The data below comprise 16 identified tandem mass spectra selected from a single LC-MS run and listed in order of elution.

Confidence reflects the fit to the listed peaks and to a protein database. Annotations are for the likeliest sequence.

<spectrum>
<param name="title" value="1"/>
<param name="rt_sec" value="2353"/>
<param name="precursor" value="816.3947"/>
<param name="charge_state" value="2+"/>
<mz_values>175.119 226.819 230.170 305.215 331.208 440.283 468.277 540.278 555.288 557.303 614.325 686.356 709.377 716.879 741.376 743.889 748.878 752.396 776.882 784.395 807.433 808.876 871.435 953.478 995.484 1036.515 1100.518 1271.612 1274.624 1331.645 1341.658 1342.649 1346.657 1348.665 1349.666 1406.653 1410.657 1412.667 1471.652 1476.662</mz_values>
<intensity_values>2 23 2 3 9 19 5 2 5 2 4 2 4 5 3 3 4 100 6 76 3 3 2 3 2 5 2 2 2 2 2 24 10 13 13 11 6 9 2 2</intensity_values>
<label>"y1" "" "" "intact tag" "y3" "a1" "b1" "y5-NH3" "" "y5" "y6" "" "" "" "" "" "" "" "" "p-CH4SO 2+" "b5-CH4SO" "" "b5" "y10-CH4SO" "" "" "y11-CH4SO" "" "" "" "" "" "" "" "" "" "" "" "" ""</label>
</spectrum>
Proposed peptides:
* [+304.2071]-YM[+15.9949]ANAM[+15.9949]GPEGVR (90%)
Elemental formula: C62[13C]7H111N17[15N]2O22S2; Matched intensity: 33%; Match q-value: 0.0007; Residues the ladder does not order: M2-A5, P8-E9, G10-V11

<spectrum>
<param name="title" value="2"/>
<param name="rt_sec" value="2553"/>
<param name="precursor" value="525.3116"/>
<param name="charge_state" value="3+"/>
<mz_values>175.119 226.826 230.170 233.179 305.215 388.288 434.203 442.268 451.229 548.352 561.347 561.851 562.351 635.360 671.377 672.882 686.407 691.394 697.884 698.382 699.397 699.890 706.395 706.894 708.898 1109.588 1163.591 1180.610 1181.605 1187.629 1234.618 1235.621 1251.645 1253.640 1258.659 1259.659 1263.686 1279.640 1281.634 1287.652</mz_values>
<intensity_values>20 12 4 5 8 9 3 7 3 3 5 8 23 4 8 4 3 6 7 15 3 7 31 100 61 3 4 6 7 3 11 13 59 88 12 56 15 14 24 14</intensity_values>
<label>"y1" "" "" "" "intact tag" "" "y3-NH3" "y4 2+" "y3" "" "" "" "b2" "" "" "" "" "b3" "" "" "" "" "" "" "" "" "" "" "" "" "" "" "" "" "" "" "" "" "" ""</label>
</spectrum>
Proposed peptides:
* [+42.0106]-SK[+304.2071]EK[+304.2071]FER (90%)
Elemental formula: C58[13C]14H118N14[15N]4O20; Matched intensity: 10%; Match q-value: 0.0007; Residues the ladder does not order: S1-K2, F5-E6

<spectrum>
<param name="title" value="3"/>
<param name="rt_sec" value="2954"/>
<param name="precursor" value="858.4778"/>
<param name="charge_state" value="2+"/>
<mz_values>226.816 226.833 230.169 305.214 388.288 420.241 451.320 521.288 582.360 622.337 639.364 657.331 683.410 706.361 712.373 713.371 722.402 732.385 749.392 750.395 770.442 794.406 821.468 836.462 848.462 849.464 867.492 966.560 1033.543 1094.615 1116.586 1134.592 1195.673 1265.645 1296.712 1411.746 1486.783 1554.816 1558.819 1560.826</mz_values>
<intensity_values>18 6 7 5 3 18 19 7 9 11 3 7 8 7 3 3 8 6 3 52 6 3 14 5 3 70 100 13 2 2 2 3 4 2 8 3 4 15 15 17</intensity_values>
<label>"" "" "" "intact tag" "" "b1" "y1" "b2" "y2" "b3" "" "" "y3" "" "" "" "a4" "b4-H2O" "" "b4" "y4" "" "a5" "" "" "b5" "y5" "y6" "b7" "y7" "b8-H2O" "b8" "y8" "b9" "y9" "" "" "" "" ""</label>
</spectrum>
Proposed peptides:
* [+304.2071]-DTTQVPSTMK[+304.2071] (99%)
Elemental formula: C61[13C]14H128N14[15N]4O24S; Matched intensity: 75%; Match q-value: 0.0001; Residues the ladder does not order: none

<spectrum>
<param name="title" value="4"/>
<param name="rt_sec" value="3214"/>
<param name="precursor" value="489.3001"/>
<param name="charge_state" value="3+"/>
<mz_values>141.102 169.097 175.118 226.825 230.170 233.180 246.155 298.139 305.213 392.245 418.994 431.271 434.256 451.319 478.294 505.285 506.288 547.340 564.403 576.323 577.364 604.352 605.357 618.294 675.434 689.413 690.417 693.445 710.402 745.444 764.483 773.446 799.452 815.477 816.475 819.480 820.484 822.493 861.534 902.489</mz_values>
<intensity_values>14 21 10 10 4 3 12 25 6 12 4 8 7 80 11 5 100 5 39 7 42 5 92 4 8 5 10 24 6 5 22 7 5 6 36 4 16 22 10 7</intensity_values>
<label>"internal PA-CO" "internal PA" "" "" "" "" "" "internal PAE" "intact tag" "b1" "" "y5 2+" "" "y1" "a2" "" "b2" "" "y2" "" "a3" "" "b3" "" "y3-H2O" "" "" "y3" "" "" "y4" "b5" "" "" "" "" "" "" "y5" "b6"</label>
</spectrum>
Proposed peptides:
* [+304.2071]-SNVPAELK[+304.2071] (99%)
Elemental formula: C53[13C]14H114N12[15N]4O19; Matched intensity: 73%; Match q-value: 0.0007; Residues the ladder does not order: none

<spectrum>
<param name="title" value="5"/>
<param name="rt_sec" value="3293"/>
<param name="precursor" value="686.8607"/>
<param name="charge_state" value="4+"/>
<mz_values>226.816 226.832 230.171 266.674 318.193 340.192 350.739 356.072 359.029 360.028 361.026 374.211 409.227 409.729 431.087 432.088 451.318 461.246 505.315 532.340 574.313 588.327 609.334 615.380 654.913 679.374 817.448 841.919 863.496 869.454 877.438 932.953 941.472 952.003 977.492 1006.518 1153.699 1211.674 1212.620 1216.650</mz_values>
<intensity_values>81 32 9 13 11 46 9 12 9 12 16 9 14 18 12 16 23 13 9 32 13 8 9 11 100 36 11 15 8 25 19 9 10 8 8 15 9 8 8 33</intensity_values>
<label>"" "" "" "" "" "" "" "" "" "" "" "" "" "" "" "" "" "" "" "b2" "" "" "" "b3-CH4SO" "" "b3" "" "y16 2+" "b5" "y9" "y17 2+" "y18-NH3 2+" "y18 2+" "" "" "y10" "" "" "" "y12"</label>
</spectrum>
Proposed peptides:
* [+304.2071]-VQM[+15.9949]LAQAAEEHPLHGGTGIAHTR (90%)
Elemental formula: C111[13C]7H191N35[15N]2O36S; Matched intensity: 28%; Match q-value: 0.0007; Residues the ladder does not order: V1-Q2, L4-A5, A8-H11, P12-L13, G15-R23

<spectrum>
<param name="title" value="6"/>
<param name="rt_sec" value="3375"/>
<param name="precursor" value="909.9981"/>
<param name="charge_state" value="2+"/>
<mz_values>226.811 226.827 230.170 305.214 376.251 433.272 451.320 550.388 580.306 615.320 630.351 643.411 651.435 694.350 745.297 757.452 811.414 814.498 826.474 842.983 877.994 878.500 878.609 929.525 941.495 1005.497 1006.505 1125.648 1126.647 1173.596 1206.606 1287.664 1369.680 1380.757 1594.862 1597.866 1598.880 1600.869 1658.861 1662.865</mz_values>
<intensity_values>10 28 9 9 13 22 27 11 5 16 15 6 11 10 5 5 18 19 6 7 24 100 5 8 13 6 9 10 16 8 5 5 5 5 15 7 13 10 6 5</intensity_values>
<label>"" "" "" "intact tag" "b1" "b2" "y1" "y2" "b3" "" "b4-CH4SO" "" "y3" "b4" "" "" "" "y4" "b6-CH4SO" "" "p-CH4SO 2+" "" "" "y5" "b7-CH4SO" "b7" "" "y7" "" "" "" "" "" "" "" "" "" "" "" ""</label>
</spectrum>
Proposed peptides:
* [+304.2071]-AGM[+15.9949]NPVDYTVK[+304.2071] (99%)
Elemental formula: C68[13C]14H133N15[15N]4O24S; Matched intensity: 40%; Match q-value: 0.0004; Residues the ladder does not order: P5-V6

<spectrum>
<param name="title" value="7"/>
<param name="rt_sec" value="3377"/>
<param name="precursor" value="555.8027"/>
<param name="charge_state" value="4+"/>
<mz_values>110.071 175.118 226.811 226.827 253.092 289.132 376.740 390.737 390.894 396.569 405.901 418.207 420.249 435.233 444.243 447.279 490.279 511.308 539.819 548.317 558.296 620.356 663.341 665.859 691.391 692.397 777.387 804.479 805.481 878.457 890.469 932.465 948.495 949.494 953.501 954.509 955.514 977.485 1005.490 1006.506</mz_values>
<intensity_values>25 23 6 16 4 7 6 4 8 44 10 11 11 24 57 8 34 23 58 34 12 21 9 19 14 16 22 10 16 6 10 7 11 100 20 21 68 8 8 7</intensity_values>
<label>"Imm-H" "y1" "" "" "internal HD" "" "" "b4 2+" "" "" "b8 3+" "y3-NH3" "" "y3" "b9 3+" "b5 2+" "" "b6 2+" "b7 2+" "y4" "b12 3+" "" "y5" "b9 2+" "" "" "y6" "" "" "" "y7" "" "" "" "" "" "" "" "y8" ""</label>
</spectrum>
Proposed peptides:
* [+304.2071]-RGYVLQGHDINDLPYR (99%)
Elemental formula: C93[13C]7H155N27[15N]2O28; Matched intensity: 44%; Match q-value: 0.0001; Residues the ladder does not order: R1-V4, P14-Y15
Probably mixed in: [+304.2071]-TVDALMR, 2+, precursor 555.32. Ions: y4 490.279, b3 620.356, b4 691.391, b5 804.479

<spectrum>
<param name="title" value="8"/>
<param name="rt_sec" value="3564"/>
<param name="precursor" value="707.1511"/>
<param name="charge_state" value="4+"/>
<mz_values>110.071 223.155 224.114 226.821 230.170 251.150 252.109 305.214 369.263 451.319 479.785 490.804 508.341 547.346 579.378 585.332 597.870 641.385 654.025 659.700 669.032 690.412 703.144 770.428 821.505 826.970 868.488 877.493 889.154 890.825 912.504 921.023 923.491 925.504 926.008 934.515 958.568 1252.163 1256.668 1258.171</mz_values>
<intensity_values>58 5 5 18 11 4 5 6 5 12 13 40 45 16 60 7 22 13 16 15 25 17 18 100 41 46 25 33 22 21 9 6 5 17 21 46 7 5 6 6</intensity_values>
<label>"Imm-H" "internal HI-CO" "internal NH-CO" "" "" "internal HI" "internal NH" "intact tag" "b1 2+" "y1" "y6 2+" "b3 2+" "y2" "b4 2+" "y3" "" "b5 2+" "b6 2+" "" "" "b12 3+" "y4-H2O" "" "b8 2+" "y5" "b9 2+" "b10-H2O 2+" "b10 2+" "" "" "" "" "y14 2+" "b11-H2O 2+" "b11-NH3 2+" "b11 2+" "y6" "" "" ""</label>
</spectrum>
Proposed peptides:
* [+304.2071]-K[+304.2071]QDLTSEEITNHIEAGK[+304.2071] (99%)
Elemental formula: C104[13C]21H208N26[15N]6O40; Matched intensity: 81%; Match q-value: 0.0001; Residues the ladder does not order: Q2-D3, I13-E14

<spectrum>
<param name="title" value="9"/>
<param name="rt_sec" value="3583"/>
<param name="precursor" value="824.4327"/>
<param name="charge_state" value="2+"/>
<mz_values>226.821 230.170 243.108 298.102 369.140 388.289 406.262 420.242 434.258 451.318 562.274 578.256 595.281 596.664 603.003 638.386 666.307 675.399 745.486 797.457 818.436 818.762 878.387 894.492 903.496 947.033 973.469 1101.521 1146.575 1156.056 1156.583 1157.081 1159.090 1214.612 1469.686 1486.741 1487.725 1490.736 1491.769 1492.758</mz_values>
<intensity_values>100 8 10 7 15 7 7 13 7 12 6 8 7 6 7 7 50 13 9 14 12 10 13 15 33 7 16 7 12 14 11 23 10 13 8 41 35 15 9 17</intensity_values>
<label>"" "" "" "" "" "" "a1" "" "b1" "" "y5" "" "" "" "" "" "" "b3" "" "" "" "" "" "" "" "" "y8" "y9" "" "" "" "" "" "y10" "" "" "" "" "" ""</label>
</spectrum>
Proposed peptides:
* [+304.2071]-EIQPWQAGQMR (90%)
Elemental formula: C66[13C]7H115N19[15N]2O20S; Matched intensity: 11%; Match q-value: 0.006; Residues the ladder does not order: P4-Q6, A7-R11

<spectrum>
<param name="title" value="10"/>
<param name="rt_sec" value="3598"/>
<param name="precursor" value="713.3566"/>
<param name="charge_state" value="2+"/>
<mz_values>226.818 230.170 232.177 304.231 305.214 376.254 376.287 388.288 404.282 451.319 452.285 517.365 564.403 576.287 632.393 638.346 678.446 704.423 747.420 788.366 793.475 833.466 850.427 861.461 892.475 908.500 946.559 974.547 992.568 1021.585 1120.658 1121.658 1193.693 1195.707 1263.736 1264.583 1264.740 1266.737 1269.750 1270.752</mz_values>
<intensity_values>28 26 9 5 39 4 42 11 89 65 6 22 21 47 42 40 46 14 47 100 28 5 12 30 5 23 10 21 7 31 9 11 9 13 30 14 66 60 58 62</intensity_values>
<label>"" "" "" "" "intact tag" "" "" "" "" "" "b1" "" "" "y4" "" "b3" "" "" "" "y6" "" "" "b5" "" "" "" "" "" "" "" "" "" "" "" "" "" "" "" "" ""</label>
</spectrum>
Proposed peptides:
* [+304.2071]-FADPDWSQR (90%)
Elemental formula: C58[13C]7H93N15[15N]2O19; Matched intensity: 20%; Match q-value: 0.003; Residues the ladder does not order: A2-D3, P4-D5, W6-R9

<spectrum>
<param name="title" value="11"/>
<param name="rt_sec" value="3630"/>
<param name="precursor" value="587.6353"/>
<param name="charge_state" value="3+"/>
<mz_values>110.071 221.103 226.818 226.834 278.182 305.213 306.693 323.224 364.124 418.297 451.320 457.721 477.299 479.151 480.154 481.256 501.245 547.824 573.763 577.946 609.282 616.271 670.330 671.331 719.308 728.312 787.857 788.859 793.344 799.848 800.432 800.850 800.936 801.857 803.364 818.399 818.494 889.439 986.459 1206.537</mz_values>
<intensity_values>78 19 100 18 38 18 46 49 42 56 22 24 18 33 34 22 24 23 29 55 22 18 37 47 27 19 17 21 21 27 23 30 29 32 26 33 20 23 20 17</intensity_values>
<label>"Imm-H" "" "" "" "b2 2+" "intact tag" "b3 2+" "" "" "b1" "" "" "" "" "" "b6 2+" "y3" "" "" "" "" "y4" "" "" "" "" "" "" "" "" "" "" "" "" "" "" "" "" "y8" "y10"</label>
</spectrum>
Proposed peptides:
* [+304.2071]-IHGYADAIDYYR (99%)
Elemental formula: C75[13C]7H118N18[15N]2O23; Matched intensity: 27%; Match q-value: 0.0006; Residues the ladder does not order: A5-D6, A7-I8, Y10-R12

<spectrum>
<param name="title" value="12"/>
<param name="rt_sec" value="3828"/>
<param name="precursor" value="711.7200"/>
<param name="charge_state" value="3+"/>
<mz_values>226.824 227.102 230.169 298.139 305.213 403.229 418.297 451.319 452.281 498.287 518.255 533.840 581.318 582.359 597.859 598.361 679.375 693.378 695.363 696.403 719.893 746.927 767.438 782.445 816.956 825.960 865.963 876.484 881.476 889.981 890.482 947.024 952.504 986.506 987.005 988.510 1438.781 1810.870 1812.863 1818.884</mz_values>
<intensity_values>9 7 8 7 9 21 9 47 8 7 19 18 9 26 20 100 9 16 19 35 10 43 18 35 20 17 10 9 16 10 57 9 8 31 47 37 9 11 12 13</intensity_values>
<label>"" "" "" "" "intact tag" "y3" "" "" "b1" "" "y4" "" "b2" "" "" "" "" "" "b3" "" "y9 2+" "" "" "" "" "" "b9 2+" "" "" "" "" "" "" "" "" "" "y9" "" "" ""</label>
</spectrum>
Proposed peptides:
* [+304.2071]-FENPYLK[+304.2071]DDVER (90%)
Elemental formula: C84[13C]14H151N19[15N]4O29; Matched intensity: 14%; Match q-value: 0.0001; Residues the ladder does not order: P4-D8, V10-R12

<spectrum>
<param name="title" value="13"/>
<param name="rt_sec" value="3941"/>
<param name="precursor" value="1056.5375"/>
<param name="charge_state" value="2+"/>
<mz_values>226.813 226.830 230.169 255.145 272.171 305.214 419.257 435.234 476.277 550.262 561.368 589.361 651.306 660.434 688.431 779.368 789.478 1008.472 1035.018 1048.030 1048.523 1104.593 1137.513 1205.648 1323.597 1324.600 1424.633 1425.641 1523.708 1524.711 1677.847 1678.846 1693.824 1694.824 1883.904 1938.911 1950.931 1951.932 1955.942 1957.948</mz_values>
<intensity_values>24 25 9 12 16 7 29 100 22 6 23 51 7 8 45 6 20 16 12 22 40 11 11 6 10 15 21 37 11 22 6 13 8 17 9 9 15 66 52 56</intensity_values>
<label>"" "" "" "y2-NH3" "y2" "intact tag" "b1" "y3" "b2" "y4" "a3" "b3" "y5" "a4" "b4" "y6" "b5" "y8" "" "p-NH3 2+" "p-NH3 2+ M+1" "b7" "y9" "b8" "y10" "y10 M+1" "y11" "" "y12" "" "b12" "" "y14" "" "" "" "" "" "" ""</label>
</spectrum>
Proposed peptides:
* [+304.2071]-NGLVTWETQQTDYPR (99%)
Elemental formula: C87[13C]7H143N23[15N]2O30; Matched intensity: 59%; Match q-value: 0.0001; Residues the ladder does not order: P14-R15

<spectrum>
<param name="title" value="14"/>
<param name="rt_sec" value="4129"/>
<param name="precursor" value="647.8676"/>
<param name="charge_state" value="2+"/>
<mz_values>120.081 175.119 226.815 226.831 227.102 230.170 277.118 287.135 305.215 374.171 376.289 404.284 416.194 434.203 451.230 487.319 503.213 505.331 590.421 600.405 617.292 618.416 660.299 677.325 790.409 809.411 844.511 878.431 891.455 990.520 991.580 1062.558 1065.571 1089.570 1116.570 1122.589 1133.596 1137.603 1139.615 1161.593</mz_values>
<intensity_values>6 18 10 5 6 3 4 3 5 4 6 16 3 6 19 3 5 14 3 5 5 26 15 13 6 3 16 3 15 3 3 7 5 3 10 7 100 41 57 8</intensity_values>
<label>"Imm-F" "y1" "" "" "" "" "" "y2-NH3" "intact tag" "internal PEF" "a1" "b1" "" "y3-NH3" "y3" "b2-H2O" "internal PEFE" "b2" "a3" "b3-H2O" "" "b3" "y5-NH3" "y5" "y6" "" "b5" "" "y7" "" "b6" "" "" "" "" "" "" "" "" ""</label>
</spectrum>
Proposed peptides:
* [+304.2071]-VTLPEFER (99%)
Elemental formula: C53[13C]7H96N12[15N]2O17; Matched intensity: 42%; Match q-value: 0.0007; Residues the ladder does not order: P4-E5

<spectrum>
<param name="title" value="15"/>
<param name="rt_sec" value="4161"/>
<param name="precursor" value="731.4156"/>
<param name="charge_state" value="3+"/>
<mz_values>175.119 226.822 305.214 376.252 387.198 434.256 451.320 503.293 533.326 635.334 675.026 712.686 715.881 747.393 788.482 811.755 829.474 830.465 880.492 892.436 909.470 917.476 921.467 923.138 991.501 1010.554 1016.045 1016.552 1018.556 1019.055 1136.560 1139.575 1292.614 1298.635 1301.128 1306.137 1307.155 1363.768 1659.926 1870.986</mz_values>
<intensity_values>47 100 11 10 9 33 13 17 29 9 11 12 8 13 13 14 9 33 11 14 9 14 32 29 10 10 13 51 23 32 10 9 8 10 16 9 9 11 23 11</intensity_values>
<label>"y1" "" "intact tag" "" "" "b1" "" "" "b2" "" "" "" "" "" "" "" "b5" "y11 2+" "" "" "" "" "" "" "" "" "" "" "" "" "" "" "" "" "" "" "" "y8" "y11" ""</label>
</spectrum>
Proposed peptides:
* [+304.2071]-EVPQAWLEEAQK[+304.2071]R (90%)
Elemental formula: C86[13C]14H160N22[15N]4O28; Matched intensity: 26%; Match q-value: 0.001; Residues the ladder does not order: P3-A5, W6-K12

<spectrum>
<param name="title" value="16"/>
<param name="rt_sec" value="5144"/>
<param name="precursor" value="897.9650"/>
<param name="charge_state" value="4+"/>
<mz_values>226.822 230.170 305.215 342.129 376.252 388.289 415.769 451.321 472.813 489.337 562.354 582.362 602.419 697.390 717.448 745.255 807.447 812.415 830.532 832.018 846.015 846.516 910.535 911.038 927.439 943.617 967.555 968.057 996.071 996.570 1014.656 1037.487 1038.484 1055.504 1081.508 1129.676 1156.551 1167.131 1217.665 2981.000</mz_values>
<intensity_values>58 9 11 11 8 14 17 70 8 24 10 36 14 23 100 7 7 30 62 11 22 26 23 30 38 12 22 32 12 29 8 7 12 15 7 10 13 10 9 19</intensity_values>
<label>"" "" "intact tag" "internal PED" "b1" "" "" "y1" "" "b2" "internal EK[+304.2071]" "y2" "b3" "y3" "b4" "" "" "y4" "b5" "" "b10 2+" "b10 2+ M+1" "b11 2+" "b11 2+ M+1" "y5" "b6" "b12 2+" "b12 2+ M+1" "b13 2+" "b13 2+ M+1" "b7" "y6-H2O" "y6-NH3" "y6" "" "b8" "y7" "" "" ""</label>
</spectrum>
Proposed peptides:
* [+304.2071]-ALLDILADEK[+304.2071]ENGPEDTTQDDDMK[+304.2071] (99%)
Elemental formula: C134[13C]21H253N31[15N]6O56S; Matched intensity: 80%; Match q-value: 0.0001; Residues the ladder does not order: E9-K10, P14-T17

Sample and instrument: The proteins underwent trypsin digestion. The experiment used Orbitrap Fusion Lumos as its mass spectrometer.